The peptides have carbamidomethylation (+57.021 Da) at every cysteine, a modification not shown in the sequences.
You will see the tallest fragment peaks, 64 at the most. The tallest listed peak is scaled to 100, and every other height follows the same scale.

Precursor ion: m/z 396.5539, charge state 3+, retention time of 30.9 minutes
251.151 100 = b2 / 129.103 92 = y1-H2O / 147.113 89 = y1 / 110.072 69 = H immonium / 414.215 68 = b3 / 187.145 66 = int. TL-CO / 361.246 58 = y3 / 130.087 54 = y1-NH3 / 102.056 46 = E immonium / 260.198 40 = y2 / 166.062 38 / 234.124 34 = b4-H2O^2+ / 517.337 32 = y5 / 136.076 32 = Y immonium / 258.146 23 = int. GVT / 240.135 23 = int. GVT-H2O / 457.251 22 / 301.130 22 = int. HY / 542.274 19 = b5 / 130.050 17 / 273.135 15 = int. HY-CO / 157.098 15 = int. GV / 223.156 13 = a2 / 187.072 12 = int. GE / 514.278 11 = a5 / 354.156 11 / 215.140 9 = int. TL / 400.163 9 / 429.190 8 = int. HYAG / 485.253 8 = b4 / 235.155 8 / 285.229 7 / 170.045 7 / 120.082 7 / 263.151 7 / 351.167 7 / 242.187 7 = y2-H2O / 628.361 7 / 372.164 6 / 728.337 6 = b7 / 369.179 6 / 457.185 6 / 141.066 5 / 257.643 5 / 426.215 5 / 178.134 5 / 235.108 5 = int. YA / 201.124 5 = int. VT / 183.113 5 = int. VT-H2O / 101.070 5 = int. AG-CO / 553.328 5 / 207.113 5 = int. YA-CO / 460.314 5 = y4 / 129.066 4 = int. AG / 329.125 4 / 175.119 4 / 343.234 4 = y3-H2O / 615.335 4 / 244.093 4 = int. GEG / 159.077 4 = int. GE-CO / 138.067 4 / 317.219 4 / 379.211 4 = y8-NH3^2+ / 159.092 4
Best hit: IHYAGEGVTLK (confidence 99%)
PTMs: none
Molecular formula: C54H86N14O16
Calculated monoisotopic mass: 1186.6346 Da
Precursor mass error: +4.4 ppm
Share of listed intensity explained: 83%
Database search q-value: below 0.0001
Source protein: Inosine-5'-monophosphate dehydrogenase (HMPREF9195_00838, A0AA87TFB7)
Location: 173-183
Order taken from the database: I1-H2

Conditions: Conditions of this sample: material: cell pellet. Proteins were subjected to digestion with trypsin. The data come from Q Exactive.